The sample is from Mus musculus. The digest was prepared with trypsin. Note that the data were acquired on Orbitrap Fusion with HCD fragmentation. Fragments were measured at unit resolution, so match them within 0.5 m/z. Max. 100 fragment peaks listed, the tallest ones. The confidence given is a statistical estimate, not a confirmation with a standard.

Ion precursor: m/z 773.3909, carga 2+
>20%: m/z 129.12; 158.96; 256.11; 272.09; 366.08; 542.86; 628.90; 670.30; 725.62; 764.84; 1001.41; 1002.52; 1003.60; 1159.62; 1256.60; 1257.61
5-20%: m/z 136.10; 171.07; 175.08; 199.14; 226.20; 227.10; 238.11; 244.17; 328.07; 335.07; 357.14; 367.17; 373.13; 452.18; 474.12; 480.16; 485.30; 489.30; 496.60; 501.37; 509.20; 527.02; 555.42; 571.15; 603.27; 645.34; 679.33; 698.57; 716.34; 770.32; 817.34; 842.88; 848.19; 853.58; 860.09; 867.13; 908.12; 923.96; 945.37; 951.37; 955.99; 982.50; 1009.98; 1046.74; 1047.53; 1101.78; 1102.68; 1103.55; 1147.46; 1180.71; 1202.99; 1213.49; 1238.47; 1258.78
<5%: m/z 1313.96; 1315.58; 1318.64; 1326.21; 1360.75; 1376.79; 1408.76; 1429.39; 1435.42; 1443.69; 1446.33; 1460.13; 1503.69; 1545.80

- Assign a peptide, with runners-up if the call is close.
  #1 STTPGTPSTIETTPR, probability 0.99

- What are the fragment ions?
  b2-H2O+ (171.07), y1+ (175.08), y2+ (272.09), y3+ (373.13), y4+ (474.12), y9++ (501.37), y10-H2O++ (542.86), y5+ (603.27), y12++ (628.90), y13++ (679.33), y6+ (716.34), y7+ (817.34), y9+ (1001.41), y9+ iso1 (1002.52), y10+ (1102.68), y11+ (1159.62), y12-H2O+ (1238.47), y12+ (1256.60)

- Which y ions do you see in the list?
  y1, y2, y3, y4, y5, y6, y7, y9, y10, y11, y12 and y13.

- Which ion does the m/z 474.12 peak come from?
  m/z 474.12 is y4+: the last 4 residues (TTPR), charge 1+.